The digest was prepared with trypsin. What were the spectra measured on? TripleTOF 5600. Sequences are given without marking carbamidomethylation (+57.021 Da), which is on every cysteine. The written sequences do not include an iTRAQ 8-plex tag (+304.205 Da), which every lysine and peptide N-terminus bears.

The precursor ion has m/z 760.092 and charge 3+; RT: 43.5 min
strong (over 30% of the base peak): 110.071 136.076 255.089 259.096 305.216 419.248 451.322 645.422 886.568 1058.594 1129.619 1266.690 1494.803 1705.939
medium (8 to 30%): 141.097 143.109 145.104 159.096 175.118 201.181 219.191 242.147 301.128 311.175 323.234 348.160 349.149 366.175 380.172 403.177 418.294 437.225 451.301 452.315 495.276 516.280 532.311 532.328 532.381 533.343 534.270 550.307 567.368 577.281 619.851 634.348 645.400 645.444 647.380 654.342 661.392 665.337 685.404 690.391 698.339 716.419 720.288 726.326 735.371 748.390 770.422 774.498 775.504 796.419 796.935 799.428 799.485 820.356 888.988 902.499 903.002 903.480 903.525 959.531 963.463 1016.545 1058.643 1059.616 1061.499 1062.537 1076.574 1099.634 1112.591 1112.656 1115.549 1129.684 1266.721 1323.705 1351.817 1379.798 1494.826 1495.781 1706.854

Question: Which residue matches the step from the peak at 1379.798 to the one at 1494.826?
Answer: A residue mass of 115.027, that of aspartate (D), matches the observed gap of 115.028.

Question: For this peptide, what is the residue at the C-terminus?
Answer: Threonine (T)

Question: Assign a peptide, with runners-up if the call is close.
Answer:
1. NLILQGDAHIDPNVLQLT [0.98]

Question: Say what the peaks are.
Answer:
419.248 → b1
1705.939 → b13
645.422 → b3
110.071 → imm. H
305.216 → tag ion
886.568 → b5
1058.594 → b7
903.002 → b14++
690.391 → b10++
1266.721 → b9
1494.826 → b11
959.531 → b15++
1379.798 → b10

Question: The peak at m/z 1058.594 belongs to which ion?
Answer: The ion at m/z 1058.594 is b7, corresponding to the first 7 residues (NLILQGD), charge 1+.